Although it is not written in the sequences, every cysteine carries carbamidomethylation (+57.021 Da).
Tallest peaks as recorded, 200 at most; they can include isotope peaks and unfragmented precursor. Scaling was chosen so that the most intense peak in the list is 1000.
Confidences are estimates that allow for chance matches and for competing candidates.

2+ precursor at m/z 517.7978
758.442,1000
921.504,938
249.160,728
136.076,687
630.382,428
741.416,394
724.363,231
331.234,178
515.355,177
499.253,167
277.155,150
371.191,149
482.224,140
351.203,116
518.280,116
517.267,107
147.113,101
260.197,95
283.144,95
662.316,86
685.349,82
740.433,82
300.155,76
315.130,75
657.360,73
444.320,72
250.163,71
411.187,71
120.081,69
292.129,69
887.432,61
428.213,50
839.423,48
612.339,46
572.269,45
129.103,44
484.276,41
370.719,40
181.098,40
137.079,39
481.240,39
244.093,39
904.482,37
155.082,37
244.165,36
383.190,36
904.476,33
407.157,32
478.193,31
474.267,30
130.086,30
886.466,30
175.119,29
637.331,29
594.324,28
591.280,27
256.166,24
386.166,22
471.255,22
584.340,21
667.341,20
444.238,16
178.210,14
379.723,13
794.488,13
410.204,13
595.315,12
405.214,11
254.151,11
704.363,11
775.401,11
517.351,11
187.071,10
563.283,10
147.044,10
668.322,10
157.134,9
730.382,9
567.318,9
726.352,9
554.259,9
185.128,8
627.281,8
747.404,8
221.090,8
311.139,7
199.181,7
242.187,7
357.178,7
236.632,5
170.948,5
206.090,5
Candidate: IYQDALAIK
Estimated probability: 99%
Chemical formula: C48H79N11O14
Monoisotopic mass: 1033.5808 Da
Error: +0.2 ppm
Matched intensity: 73%
Cleavages seen: 8 of 8
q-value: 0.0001
Taxon: Trichoplusia ni
Stretches of unproven order: none
Interpreted peaks: 129.103 [y1-H2O]; 130.086 [y1-NH3]; 136.076 [immonium Y]; 137.079 [immonium Y iso1]; 147.113 [y1]; 157.134 [internal-AL-CO]; 185.128 [internal-AL]; 187.071 [internal-DA]; 242.187 [y2-H2O]; 244.093 [internal-QD]; 249.160 [a2]; 250.163 [a2 iso1]; 256.166 [internal-ALA]; 260.197 [y2]; 277.155 [b2]; 292.129 [internal-YQ]; 300.155 [internal-DAL]; 315.130 [internal-QDA]; 331.234 [y3]; 370.719 [y7-H2O++]; 371.191 [internal-DALA]; 379.723 [y7++]; 405.214 [b3]; 407.157 [internal-YQD]; 428.213 [internal-QDAL]; 444.320 [y4]; 478.193 [internal-YQDA]; 515.355 [y5]; 563.283 [a5]; 591.280 [b5]; 630.382 [y6]; 704.363 [b6]; 740.433 [y7-H2O]; 741.416 [y7-NH3]; 747.404 [a7]; 758.442 [y7]; 775.401 [b7]; 904.476 [y8-NH3]; 921.504 [y8]

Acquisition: Organisms in this study: Spodoptera frugiperda and Trichoplusia ni. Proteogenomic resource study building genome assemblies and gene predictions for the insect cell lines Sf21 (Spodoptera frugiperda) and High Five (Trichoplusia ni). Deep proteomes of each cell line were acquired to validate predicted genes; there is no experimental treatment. Recorded for this sample: strain: High Five; material: cells; extract: tryptic peptides, high pH reversed-phase prefractionated; method: MaxQuant Andromeda peak list, HCD FTMS. Enzyme: trypsin. Fragment peaks have been charge-reduced to 1+ wherever their charge could be determined.